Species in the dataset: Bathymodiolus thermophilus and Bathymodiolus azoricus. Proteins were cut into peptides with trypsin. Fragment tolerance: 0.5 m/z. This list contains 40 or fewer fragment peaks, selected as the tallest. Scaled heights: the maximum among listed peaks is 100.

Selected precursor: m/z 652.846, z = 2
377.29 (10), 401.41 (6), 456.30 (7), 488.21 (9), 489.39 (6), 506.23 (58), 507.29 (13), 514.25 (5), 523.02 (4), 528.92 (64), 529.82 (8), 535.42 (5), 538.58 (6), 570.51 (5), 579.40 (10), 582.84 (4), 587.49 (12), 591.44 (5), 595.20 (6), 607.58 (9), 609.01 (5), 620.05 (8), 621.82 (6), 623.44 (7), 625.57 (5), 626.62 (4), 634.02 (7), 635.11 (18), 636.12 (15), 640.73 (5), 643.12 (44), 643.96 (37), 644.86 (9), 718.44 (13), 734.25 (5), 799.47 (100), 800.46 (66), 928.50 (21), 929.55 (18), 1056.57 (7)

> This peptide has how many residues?
Residue count: 11.

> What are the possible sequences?
FTKEPDGEILR, 0.99

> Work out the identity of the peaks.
[(377.29, "b(3)"), (401.41, "y(3)"), (488.21, "b(4)-H2O"), (506.23, "b(4)"), (507.29, "b(4) 13C"), (528.92, "y(9)^2+"), (579.40, "y(10)^2+"), (587.49, "y(5)"), (718.44, "b(6)"), (799.47, "y(7)"), (800.46, "y(7) 13C"), (928.50, "y(8)"), (1056.57, "y(9)")]

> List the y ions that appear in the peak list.
y3, y5, y7, y8, y9 and y10.